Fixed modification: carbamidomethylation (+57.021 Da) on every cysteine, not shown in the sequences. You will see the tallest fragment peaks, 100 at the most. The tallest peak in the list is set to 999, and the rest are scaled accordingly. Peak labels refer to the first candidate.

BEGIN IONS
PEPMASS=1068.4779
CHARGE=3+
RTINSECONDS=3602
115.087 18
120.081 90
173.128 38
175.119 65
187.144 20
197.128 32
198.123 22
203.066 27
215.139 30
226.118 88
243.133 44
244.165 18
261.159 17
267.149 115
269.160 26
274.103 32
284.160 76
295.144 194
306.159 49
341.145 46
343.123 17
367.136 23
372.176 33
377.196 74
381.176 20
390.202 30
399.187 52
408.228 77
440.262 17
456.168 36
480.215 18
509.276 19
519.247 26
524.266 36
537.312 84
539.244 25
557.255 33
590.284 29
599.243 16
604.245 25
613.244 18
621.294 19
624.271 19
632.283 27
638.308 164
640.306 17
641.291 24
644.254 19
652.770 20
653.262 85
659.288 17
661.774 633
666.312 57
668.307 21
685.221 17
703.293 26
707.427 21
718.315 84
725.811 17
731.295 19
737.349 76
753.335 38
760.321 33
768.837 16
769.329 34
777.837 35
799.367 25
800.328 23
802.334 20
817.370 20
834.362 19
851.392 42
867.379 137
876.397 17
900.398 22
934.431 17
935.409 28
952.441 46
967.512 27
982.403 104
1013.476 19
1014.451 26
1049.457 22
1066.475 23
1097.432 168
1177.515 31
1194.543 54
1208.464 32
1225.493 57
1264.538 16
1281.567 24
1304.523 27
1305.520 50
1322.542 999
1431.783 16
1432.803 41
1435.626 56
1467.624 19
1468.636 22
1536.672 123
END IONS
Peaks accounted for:
175.119 → y1 +R
306.159 → y2 +M
377.196 → y3 +A
524.266 → y4 +F
638.308 → y5 +N
753.335 → y6 +D
867.379 → y7 +N
982.403 → y8 +D
1097.432 → y9 +D
1225.493 → y10 +Q
613.244 → y10^2+
1322.542 → y11 +P
661.774 → y11^2+
1435.626 → y12 +L
718.315 → y12^2+
1536.672 → y13 +T
768.837 → y13^2+
295.144 → b2 +FF
408.228 → b3 +L
666.312 → b5 +EE
737.349 → b6 +A
851.392 → b7 +N
952.441 → b8 +T
1066.475 → b9 +N
1194.543 → b10 +Q
1281.567 → b11 +S
1467.624 → b13 +AD
1208.464 → y10-NH3
604.245 → y10-H2O^2+
1304.523 → y11-H2O
1305.520 → y11-NH3
652.770 → y11-H2O^2+
653.262 → y11-NH3^2+
760.321 → y13-NH3^2+
834.362 → b7-NH3
934.431 → b8-H2O
935.409 → b8-NH3
1049.457 → b9-NH3
1177.515 → b10-NH3
1264.538 → b11-NH3
267.149 → a2
187.144 → internal IT-CO
197.128 → internal IT-H2O
198.123 → internal PQ-CO
203.066 → internal DS
215.139 → internal IT
226.118 → internal PQ
243.133 → internal LE
261.159 → internal FL
274.103 → internal SAD
341.145 → internal PQD
372.176 → internal LEE
390.202 → internal FLE
519.247 → internal FLEE
120.081 → imm(F)
1468.636 → b13 M+1
Proposed peptides:
1. FFLEEANTNQSADSITLPQDDNDNFAMR (high, 99%)
Mods: none | Calculated monoisotopic mass: 3202.4149 Da | Error: -1.0 ppm | Bond coverage: 23 of 27 | From protein: FAD-dependent oxidoreductase domain-containing protein 2 (FOXRED2, Q8IWF2) | Organism: Homo sapiens | Residues whose order the peaks leave open: A12-D13, S14-I15

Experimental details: The sample was sourced from Homo sapiens. Proteins were proteolysed with trypsin. Precursors were fragmented using HCD.